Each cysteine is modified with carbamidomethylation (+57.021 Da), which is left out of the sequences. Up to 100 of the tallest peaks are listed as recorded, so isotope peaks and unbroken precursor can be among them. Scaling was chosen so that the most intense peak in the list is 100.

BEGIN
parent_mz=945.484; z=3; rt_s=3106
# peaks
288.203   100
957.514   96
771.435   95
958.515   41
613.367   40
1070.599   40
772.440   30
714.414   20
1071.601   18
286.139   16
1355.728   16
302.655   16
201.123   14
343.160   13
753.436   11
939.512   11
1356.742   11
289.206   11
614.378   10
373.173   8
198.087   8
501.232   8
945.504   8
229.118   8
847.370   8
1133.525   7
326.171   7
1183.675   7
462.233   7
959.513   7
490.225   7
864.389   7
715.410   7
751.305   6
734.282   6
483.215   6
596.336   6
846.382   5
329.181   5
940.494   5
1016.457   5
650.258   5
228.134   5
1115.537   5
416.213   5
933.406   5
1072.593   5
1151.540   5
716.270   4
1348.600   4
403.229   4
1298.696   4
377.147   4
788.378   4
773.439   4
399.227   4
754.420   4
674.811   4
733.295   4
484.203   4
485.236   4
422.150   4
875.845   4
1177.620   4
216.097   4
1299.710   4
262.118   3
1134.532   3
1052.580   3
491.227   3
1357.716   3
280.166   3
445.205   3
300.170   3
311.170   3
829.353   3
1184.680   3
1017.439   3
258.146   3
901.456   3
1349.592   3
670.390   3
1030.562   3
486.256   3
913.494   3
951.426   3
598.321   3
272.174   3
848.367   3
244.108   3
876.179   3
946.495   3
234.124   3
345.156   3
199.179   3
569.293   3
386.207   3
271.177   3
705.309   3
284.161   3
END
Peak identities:
288.203 y(2)
403.229 y(3)
613.367 y(5)
714.414 y(6)
771.435 y(7)
957.514 y(8)
1070.599 y(9)
1183.675 y(10)
1298.696 y(11)
1355.728 y(12)
229.118 b(2)
343.160 b(3)
490.225 b(4)
650.258 b(5)
751.305 b(6)
864.389 b(7)
951.426 b(8)
1151.540 b(10)
271.177 y(2)-17
386.207 y(3)-17
596.336 y(5)-17
939.512 y(8)-18
940.494 y(8)-17
1052.580 y(9)-18
733.295 b(6)-18
734.282 b(6)-17
846.382 b(7)-18
847.370 b(7)-17
933.406 b(8)-18
1133.525 b(10)-18
1348.600 b(12)-18
201.123 a(2)
462.233 a(4)
198.087 int QS-18
216.097 int QS
228.134 int VQ
234.124 int NF-28
244.108 int WG
258.146 int SIG
262.118 int NF
272.174 int IW-28
286.139 int IGD
300.170 int IW
311.170 int TVQ-18
326.171 int PLD
329.181 int TVQ
345.156 int WGT
373.173 int SIGD
377.147 int DNF
416.213 int STVQ
422.150 int NFC
289.206 y(2)+i
491.227 b(4)+i
772.440 y(7)+i
773.439 y(7)+2i
848.367 b(7)-17+i
958.515 y(8)+i
959.513 y(8)+2i
1071.601 y(9)+i
1134.532 b(10)-18+i
1184.680 y(10)+i
1299.710 y(11)+i
1349.592 b(12)-18+i
1356.742 y(12)+i
Possible peptides: {"LDNFCTLSTVQSIGDIIWGTPLDLR": "confident, 99%"}
Matched intensity: 83% | Bond coverage: 18 of 24 | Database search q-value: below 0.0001 | Neutral mass: 2833.430 Da | Order not shown by the fragments: L1-D2, T9-V10, Q11-I13, P21-L22, L24-R25

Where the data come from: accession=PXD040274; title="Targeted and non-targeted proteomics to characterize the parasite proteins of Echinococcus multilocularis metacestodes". Sample: Echinococcus multilocularis. Recorded for this sample: material: metacestode vesicle tissue; method: nanoLC C18, Q Exactive, data-dependent label-free. Peptides were produced with trypsin as the protease. Fragmentation | HCD.